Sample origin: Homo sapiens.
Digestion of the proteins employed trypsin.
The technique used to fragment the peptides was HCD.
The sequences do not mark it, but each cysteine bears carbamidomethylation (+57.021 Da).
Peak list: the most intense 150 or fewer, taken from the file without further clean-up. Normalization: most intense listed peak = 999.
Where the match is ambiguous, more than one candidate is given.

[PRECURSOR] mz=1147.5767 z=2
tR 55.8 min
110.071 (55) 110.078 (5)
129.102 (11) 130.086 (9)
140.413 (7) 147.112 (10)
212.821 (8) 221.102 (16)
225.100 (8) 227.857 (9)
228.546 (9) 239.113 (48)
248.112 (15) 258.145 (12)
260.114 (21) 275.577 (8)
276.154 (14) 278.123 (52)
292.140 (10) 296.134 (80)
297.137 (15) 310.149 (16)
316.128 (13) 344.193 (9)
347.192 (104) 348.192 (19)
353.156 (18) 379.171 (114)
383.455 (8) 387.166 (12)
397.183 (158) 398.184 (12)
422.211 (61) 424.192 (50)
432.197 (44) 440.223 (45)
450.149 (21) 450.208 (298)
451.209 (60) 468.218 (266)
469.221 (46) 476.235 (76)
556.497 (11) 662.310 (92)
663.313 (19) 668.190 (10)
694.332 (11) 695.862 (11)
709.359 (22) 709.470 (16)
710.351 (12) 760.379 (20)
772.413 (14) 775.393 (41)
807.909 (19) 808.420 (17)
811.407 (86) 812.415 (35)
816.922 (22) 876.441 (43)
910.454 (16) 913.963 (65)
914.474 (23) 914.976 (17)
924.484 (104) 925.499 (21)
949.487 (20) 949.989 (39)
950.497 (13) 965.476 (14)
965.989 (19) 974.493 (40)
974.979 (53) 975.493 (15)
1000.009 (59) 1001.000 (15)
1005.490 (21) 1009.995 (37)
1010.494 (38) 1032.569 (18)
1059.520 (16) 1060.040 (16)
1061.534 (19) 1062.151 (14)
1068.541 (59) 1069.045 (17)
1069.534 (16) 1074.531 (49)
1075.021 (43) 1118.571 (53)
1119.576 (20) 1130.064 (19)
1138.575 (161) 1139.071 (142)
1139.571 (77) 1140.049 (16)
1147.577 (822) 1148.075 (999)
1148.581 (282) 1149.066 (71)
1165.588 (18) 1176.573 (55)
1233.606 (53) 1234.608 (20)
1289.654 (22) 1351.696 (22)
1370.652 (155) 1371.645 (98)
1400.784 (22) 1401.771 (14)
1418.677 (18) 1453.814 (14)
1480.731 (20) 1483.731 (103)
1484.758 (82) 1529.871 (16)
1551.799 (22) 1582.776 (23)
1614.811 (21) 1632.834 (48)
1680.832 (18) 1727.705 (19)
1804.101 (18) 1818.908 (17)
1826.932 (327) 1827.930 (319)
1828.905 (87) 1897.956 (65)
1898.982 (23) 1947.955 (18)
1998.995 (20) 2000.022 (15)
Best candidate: ASHTAPFVIHDIETLWQ(+0.98)AEK
How sure: 99%
Mods: deamidation on Q17
Formula: C105H156N26O32
Calculated monoisotopic mass: 2293.1379 Da
Precursor error: +0.4 ppm
Precursor neutral mass: 2293.139 Da
Order taken from the database: A1-S2, P6-V8
Explained peaks:
110.071  immonium H
129.102  y(1)-H2O+
130.086  y(1)-NH3+
147.112  y(1)+
221.102  internal HT-H2O
239.113  internal HT
258.145  y(2)-H2O+
276.154  y(2)+
278.123  b(3)-H2O+
292.140  internal HTA-H2O
296.134  b(3)+
297.137  b(3)+ M+1
310.149  internal HTA
316.128  internal WQ(+0.98)
344.193  internal PFV
347.192  y(3)+
348.192  y(3)+ M+1
379.171  b(4)-H2O+
387.166  internal WQ(+0.98)A
397.183  b(4)+
398.184  b(4)+ M+1
440.223  a(5)+
450.208  b(5)-H2O+
451.209  b(5)-H2O+ M+1
468.218  b(5)+
469.221  b(5)+ M+1
476.235  y(4)+
662.310  y(5)+
663.313  y(5)+ M+1
694.332  b(7)-H2O+
709.359  internal PFVIHD
760.379  b(14)++
775.393  y(6)+
807.909  b(15)-H2O++
811.407  b(8)+
812.415  b(8)+ M+1
816.922  b(15)++
876.441  y(7)+
913.963  y(15)++
924.484  b(9)+
949.487  y(16)++
949.989  y(16)++ M+1
950.497  y(16)++ M+2
965.476  b(17)-H2O++
974.493  b(17)++
1000.009  y(17)++
1005.490  y(8)+
1009.995  b(18)++
1010.494  b(18)++ M+1
1059.520  y(18)-H2O++
1060.040  y(18)-NH3++
1061.534  b(10)+
1068.541  y(18)++
1069.045  y(18)++ M+1
1074.531  b(19)++
1118.571  y(9)+
1119.576  y(9)+ M+1
1138.575  precursor-H2O++
1139.071  precursor-H2O++ M+1
1139.571  precursor-H2O++ M+2
1147.577  precursor++
1148.075  precursor++ M+1
1148.581  a(11)+
1176.573  b(11)+
1233.606  y(10)+
1234.608  y(10)+ M+1
1289.654  b(12)+
1370.652  y(11)+
1371.645  y(11)+ M+1
1418.677  b(13)+
1483.731  y(12)+
1614.811  b(15)-H2O+
1632.834  b(15)+
1818.908  b(16)+
1826.932  y(15)+
1827.930  y(15)+ M+1
1897.956  y(16)+
1947.955  b(17)+
1998.995  y(17)+